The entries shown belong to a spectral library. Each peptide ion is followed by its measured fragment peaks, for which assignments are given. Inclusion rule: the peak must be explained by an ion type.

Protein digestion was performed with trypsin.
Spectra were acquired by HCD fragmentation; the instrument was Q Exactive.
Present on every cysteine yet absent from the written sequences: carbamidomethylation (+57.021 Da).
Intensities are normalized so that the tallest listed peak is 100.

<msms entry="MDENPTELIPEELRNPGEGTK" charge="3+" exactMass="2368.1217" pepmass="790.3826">
<mz>663.835 1326.664 247.074 441.234 940.491 328.150 376.117 720.377 245.077 199.108 219.079 310.139 244.092 359.120 776.920 305.181 588.298 490.159 344.181 554.319 226.082 181.097 231.097 243.134 841.440 891.962 171.113 215.139 971.528 217.082 1439.754 216.098 550.788 931.484 227.103 213.087 739.374 442.194</mz>
<intensity>100 93 63 59 45 34 33 30 22 21 21 21 20 20 17 16 16 15 15 15 15 14 14 14 14 13 12 10 9 8 8 8 7 7 7 7 7 6</intensity>
<ion>"y12++" "y12" "b2" "int. PTEL" "y17++" "int. PTE" "b3" "y13++" "int. DE" "int. PT" "a2" "int. PTE-H2O" "int. EN" "int. DEN" "y14++" "y3" "y6" "b4" "int. TEL" "int. PTELI" "int. EN-H2O" "int. PT-H2O" "int. TE" "int. EL" "y15++" "y16++" "int. PT-CO" "int. EL-CO" "y9" "int. DE-CO" "y13" "int. EN-CO" "y10++" "y17-H2O++" "int. PE" "int. TE-H2O" "int. PEELRN" "int. ENPT"</ion>
</msms>
How sure: very strong, 99%

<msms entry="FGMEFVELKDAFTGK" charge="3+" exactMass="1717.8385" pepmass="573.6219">
<mz>120.081 129.102 147.113 159.076 204.134 205.097 177.102 305.182 219.149 1008.535 189.069 318.112 766.409 261.090 638.313 201.123 161.074 249.123 523.287 879.493 277.118 130.086 628.342 187.071 786.389 627.839 376.186 554.306 247.144 229.118 1107.606 187.108 233.095 452.251 231.113 141.066 692.361 408.158 1254.668 465.179 186.124</mz>
<intensity>100 21 11 11 10 10 9 9 8 8 8 8 8 8 8 7 7 7 7 7 6 6 6 5 5 5 5 5 4 4 4 4 4 4 3 3 3 3 3 3 3</intensity>
<ion>"imm F" "y1-H2O" "y1" "int. TG" "y2" "b2" "a2" "y3" "int. FV-CO" "y9" "int. GM" "int. GME" "y7" "int. ME" "y6" "int. VE-CO" "int. GM-CO" "int. FT" "y5" "y8" "int. EF" "y1-NH3" "y11++ isotope" "int. DA" "y14++" "y11++" "int. EFV" "y10++" "int. FV" "int. VE" "y10" "y2-NH3" "int. ME-CO" "y4" "int. FT-H2O" "int. TG-H2O" "y12++" "int. MEF" "y11" "b4" "y2-H2O"</ion>
</msms>
How sure: very strong, 99%